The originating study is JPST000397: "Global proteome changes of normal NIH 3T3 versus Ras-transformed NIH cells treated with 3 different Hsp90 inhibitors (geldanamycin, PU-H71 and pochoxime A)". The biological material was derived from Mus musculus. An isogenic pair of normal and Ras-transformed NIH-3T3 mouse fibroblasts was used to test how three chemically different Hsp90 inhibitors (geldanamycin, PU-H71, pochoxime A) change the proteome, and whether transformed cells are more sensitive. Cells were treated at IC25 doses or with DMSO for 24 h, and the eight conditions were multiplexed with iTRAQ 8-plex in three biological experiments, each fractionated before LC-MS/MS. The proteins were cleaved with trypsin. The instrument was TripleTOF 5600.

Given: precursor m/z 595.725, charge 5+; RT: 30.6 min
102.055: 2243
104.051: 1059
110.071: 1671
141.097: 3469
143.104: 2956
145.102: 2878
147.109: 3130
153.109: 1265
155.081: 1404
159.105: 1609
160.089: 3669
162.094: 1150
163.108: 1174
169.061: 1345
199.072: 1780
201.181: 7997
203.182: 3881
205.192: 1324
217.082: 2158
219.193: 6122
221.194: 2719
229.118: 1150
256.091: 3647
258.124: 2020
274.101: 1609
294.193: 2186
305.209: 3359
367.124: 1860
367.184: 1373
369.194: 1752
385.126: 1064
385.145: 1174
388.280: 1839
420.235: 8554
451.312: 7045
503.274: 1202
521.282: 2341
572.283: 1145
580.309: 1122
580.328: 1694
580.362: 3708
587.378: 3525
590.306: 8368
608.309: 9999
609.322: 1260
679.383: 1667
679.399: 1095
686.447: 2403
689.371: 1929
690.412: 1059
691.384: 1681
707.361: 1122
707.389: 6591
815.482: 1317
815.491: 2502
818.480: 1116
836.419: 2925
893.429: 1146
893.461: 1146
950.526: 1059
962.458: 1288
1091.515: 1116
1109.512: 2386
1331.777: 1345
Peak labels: 102.055: imm. E; 104.051: imm. M; 256.091: internal EGS-H2O; 274.101: internal EGS; 305.209: tag ion; 420.235: b1; 451.312: y1; 503.274: b2-H2O; 521.282: b2; 580.328: a3; 580.362: y2; 587.378: internal PGK[iTRAQ8plex]; 590.306: b3-H2O; 608.309: b3; 679.383: a4; 686.447: internal VPGK[iTRAQ8plex]; 689.371: b4-H2O; 690.412: y3-H2O; 691.384: y3-NH3; 707.389: b4; 815.482: internal PGK[iTRAQ8plex]VE; 818.480: y9++; 836.419: b5; 893.429: b6; 950.526: y5; 962.458: b7-H2O; 1091.515: b8-H2O; 1109.512: b8
Proposed peptide: [iTRAQ8plex]-DTSVEGSEMVPGK[iTRAQ8plex]VELQEK[iTRAQ8plex]
Posterior probability: 99%
Mods: an iTRAQ 8-plex tag on the N-terminus, an iTRAQ 8-plex tag on K13 and an iTRAQ 8-plex tag on K19; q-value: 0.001; Precursor neutral mass: 2973.589 Da